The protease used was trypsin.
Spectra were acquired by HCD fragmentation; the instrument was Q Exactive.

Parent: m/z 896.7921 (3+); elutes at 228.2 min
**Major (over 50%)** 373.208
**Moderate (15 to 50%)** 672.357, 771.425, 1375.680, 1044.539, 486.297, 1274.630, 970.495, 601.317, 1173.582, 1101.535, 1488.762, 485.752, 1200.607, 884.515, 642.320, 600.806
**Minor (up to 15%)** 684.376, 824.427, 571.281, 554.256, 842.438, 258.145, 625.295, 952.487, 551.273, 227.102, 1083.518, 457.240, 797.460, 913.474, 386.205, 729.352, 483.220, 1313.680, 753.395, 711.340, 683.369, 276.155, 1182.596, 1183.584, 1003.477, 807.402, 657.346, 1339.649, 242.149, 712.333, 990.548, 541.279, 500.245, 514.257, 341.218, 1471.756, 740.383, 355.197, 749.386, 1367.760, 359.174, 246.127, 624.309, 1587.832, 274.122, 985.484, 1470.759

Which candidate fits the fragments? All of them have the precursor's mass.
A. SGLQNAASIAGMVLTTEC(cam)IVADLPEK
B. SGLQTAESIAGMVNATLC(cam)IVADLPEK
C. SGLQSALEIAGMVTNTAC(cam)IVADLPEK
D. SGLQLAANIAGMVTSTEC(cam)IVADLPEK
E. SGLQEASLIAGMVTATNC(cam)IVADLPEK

A (SGLQNAASIAGMVLTTEC(cam)IVADLPEK). Match counts for b and y ions: 25 for A, 10 for B, 11 for C, 12 for D and 10 for E.

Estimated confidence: 0.99
Matched peaks: 276.155 = y2, 373.208 = y3, 486.297 = y4, 601.317 = y5, 672.357 = y6, 771.425 = y7, 884.515 = y8, 1044.539 = y9, 1173.582 = y10, 1274.630 = y11, 1375.680 = y12, 1488.762 = y13, 1587.832 = y14, 258.145 = b3, 386.205 = b4, 500.245 = b5, 571.281 = b6, 642.320 = b7, 729.352 = b8, 842.438 = b9, 913.474 = b10, 970.495 = b11, 1101.535 = b12, 1200.607 = b13, 1313.680 = b14, 355.197 = y3-H2O, 514.257 = y9-NH3(2+), 1470.759 = y13-H2O, 483.220 = b5-NH3, 554.256 = b6-NH3, 624.309 = b7-H2O, 625.295 = b7-NH3, 711.340 = b8-H2O, 712.333 = b8-NH3, 824.427 = b9-H2O, 952.487 = b11-H2O, 1083.518 = b12-H2O, 1182.596 = b13-H2O, 1183.584 = b13-NH3, 227.102 = int(PE), 242.149 = int(LQ), 246.127 = int(C(cam)I-CO), 274.122 = int(C(cam)I), 359.174 = int(AGMV), 1471.756 = y13-H2O M+1